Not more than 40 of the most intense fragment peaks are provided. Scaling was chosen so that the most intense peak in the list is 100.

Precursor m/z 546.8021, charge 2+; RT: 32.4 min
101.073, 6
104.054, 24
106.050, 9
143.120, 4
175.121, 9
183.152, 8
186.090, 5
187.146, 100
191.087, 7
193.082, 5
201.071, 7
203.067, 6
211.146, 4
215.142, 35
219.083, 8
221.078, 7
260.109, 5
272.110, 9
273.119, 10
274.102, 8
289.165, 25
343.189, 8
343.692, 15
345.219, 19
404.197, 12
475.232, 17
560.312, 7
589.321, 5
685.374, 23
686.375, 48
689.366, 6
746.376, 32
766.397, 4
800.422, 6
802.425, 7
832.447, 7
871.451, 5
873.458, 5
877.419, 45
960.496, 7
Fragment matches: 175.121 is y1, 766.397 is y7
Hits:
1. GVVATANYAAR (60%)
Observed mass: 1091.590 Da

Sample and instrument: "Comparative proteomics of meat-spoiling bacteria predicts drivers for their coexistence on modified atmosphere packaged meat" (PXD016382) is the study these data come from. Recorded for this sample: material: bacterial cells; medium: meat simulation medium; time: exponential growth phase. Protein digestion was performed with trypsin. MS2 spectra: HCD, acquired on Q Exactive HF-X.